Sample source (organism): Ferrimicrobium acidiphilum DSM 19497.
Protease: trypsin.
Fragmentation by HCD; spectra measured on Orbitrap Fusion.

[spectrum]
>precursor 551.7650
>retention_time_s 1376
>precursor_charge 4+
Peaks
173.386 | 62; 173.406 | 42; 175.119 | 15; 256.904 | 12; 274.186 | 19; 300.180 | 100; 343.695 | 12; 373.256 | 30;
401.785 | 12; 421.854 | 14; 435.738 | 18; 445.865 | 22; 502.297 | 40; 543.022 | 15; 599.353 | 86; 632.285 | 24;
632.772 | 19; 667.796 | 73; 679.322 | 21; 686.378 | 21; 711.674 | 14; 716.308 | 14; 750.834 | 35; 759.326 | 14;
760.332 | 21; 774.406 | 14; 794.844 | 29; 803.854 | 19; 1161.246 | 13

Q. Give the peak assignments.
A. y1 (175.119), y2 (274.186), y3 (373.256), y4 (502.297), y5 (599.353), y5++ (300.180), y6 (686.378), y6++ (343.695), y8++ (435.738), y18+++ (679.322), y19+++ (711.674), b12++ (667.796), b13++ (716.308), b14-H2O++ (750.834), b15-NH3++ (794.844)

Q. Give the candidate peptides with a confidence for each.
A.
* APIQGHYAEHDDPSSPEVVR	firm, 99%

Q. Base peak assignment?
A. The peak at m/z 300.180 is assigned to y5++, which represents the last 5 residues (PEVVR), charge 2+.